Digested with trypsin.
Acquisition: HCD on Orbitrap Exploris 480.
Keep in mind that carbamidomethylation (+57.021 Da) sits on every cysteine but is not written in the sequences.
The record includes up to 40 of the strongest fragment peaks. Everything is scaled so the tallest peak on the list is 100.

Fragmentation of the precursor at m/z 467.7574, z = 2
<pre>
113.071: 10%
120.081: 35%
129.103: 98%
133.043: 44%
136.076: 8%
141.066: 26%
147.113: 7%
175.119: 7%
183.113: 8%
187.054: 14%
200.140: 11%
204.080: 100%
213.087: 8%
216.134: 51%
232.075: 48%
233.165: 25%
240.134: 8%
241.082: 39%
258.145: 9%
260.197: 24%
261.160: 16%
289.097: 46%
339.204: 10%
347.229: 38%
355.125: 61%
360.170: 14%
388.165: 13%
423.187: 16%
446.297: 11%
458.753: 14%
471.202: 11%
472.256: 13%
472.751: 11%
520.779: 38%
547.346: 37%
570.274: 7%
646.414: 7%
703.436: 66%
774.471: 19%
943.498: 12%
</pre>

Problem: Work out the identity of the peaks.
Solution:
| m/z | ion |
|---|---|
| 260.197 | y2 +KL |
| 347.229 | y3 +S |
| 446.297 | y4 +V |
| 547.346 | y5 +T |
| 646.414 | y6 +V |
| 703.436 | y7 +G |
| 774.471 | y8 +A |
| 232.075 | b2 +CA |
| 289.097 | b3 +G |
| 388.165 | b4 +V |
| 471.202 | b5-H2O |
| 570.274 | b6-H2O |
| 133.043 | a1 |
| 204.080 | a2 |
| 360.170 | a4 |
| 458.753 | parent-H2O++ |
| 216.134 | int SK |
| 240.134 | int GVT-H2O |
| 258.145 | int GVT |

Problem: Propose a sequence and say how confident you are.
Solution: CAGVTVSKL
Confidence in the match: very high, 99%
Lower-ranked matches: n/a

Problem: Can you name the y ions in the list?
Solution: y2, y3, y4, y5, y6, y7 and y8.